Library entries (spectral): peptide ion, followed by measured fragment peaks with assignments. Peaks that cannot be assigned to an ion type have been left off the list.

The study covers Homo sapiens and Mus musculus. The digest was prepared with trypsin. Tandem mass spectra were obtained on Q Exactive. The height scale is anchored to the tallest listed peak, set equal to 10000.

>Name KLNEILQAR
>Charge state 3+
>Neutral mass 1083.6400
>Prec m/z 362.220
84.045   654 imm. E-H2O
84.081   2444 imm. K-NH3
86.097   10000 imm. L/I
101.071   401 imm. Q
101.107   137 a1
102.055   366 imm. E
158.092   327 y1-NH3
175.119   1203 y1
242.149   167 int. LQ
244.092   235 int. NE
246.156   741 y2
374.214   2219 y3
457.276   293 a4
467.260   276 b4-H2O
468.246   339 b4-NH3
485.271   981 b4
487.298   2006 y4
570.362   209 a5
598.355   574 b5
//
Est. probability: 99%

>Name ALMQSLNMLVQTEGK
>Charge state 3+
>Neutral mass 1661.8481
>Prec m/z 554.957
129.102   4299 y1-H2O
130.086   912 y1-NH3
147.113   1801 y1
157.133   4824 a2
173.128   2031 int. SL-CO
185.128   2455 b2
185.164   2119 int. LV-CO
186.123   581 y2-H2O
200.139   607 int. LN-CO
201.123   846 int. SL
204.134   2323 y2
213.159   669 int. LV
216.097   607 int. QS
217.136   1042 int. LM-CO
228.134   1669 int. LN
245.130   504 int. LM
260.106   1892 int. MQ
311.170   505 int. QSL-H2O
315.165   1541 y3-H2O
329.181   674 int. QSL
333.175   1364 y3
434.224   3921 y4
544.272   1454 y5-H2O
545.255   2479 y5-NH3
562.283   4353 y5
626.339   577 b6-H2O
643.340   720 y6-H2O
661.351   10000 y6
741.363   631 b7-NH3
774.437   3127 y7
872.408   524 b8-NH3
889.426   1620 b8
905.482   1459 y8
1019.523   912 y9
//
Est. probability: 99%

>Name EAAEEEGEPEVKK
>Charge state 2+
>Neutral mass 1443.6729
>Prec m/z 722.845
102.055   2786 a1
129.103   4136 y1-H2O
130.086   1088 y1-NH3
147.113   2408 y1
173.092   3569 a2
183.076   927 b2-H2O
201.087   10000 b2
227.103   856 int. EP
228.170   1002 int. VK
241.081   1271 int. EE-H2O
254.114   3345 b3-H2O
257.197   907 y2-H2O
259.092   2751 int. EE
272.123   3005 b3
275.208   3384 y2
326.171   1467 int. PEV
330.129   2242 int. AEE
374.276   2062 y3
383.157   1689 b4-H2O
401.167   2021 b4
454.266   1698 int. PEVK
503.318   773 y4
512.200   986 b5-H2O
514.259   744 y9-NH3++
530.206   725 b5
578.277   1470 y10-H2O++
587.289   835 y10++
600.373   7188 y5
622.807   2421 y11++
658.321   1169 y12++
713.838   5664 parent-H2O++
729.409   789 y6
786.438   7153 y7
897.464   876 y8-H2O
915.478   5718 y8
1026.514   952 y9-H2O
1044.521   7007 y9
1173.564   3462 y10
1244.592   2000 y11
//
Est. probability: 99%

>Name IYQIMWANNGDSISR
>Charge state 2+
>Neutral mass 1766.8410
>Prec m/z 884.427
136.076   8930 imm. Y
159.091   3146 imm. W
175.119   7800 y1
249.160   2860 a2
260.087   5244 int. GDS
277.154   2798 b2
405.212   9806 b3
462.268   1933 y4
559.292   4389 y5-H2O
862.404   4262 y8
933.436   7546 y9
1119.513   10000 y10
1250.560   9027 y11
1363.645   4142 y12
//
Est. probability: 99%

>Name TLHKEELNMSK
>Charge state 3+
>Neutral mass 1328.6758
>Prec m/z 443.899
102.055   1261 imm. E
104.053   911 imm. M
110.072   4666 imm. H
129.103   8198 y1-H2O
130.087   2017 y1-NH3
147.113   2229 y1
187.144   10000 a2
197.129   635 b2-H2O
200.139   526 int. LN-CO
215.139   1589 b2
216.134   839 y2-H2O
228.135   583 int. LN
234.145   2072 y2
251.151   767 int. LH
266.162   844 int. HK
352.198   538 b3
365.183   630 y3
372.525   1130 y9+++
410.217   528 y10+++
437.900   564 parent-H2O+++
479.229   1323 y4
489.750   797 y8++
549.274   893 y9-H2O++
558.280   5635 y9++
592.314   675 y5
850.399   1359 y7
978.494   1013 y8
//
Est. probability: 99%